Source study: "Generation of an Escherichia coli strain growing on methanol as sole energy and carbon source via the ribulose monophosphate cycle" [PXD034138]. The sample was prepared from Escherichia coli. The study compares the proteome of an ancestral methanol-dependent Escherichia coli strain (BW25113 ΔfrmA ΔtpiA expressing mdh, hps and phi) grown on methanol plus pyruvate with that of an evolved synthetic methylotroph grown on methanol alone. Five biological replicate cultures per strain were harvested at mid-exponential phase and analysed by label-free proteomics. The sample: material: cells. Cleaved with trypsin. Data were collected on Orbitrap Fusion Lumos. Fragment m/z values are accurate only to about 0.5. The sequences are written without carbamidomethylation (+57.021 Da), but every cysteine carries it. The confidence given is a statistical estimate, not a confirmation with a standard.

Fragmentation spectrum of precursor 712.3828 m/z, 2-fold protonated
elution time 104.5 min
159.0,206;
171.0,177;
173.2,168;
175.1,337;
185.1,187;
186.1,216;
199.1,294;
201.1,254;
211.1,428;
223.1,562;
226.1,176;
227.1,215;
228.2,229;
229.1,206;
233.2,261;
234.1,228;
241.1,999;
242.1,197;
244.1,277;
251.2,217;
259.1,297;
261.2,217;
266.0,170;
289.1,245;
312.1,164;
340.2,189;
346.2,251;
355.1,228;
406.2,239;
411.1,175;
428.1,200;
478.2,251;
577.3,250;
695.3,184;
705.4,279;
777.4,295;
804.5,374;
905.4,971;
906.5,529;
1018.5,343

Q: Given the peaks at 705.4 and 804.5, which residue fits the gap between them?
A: The difference is 99.1, which corresponds to valine (V), residue mass 99.1.

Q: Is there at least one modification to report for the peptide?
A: Yes. To be listed: acetylation on the N-terminus.

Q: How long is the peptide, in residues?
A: A total of 12 residues.

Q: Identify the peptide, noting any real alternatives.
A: {"(+42.01)-SEFITVARPYAK": "near certain"}

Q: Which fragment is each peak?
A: 241.1 [b2-18]; 905.4 [y8]; 906.5 [y8 isotope]; 804.5 [y7]; 1018.5 [y9]; 259.1 [b2]; 705.4 [y6]; 201.1 [y2-17]; 478.2 [y4]; 406.2 [b3]

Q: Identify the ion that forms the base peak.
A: The ion at m/z 241.1 is b2-18, corresponding to the first 2 residues (SE), charge 1+ after loss of water.

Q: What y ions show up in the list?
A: y4, y6, y7, y8 and y9.